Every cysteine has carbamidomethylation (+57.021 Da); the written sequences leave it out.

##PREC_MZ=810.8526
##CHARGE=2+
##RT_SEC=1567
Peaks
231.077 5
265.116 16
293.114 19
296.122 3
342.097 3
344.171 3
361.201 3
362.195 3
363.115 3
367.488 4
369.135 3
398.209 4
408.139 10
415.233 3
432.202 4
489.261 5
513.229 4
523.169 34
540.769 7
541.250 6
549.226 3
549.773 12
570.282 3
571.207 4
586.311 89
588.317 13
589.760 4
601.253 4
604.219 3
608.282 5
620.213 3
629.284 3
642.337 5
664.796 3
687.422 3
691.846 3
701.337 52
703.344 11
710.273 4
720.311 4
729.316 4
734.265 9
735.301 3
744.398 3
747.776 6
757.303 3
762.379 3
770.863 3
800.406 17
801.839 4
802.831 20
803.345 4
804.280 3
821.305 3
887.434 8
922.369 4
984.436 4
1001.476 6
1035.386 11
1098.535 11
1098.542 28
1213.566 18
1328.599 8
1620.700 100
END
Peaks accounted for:
y2 +WR: 361.20
y3 +Q: 489.26
y4 +P: 586.31
y5 +D: 701.34
y6 +V: 800.41
y7 +S: 887.43
y8 +N: 1001.48
y9 +P: 1098.54
y9^2: 549.77
y10 +D: 1213.57
y11 +D: 1328.60
y11^2: 664.80
y12^2 +E: 729.32
b2 +YE: 293.11
b3 +D: 408.14
b4 +D: 523.17
b5 +P: 620.21
b6 +N: 734.27
b7 +S: 821.31
b9 +VD: 1035.39
y2-17: 344.17
y8-17: 984.44
y9-18^2: 540.77
y9-17^2: 541.25
y12-18^2: 720.31
b7-17: 804.28
a2: 265.12
precursor-18^2: 801.84
precursor: 1620.70
internal PNSVD: 513.23
Putative peptide: YEDDPNSVDPQWR, probability 0.99
Mods: none
Monoisotopic mass: 1619.6852 Da
Explained intensity: 73%
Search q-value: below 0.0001
Protein match: 2-oxoglutarate dehydrogenase E1 component (sucA, Q57AX5)
Species: Brucella abortus
Neutral mass: 1619.691 Da

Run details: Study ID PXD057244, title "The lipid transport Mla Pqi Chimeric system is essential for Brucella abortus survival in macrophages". Taxonomy: Brucella abortus. Conditions of this sample: material: cell lysate; extract: Strep-tag affinity pull-down of MpcA (MagStrep XT beads). For digestion, trypsin was used. MS/MS acquired on timsTOF Pro.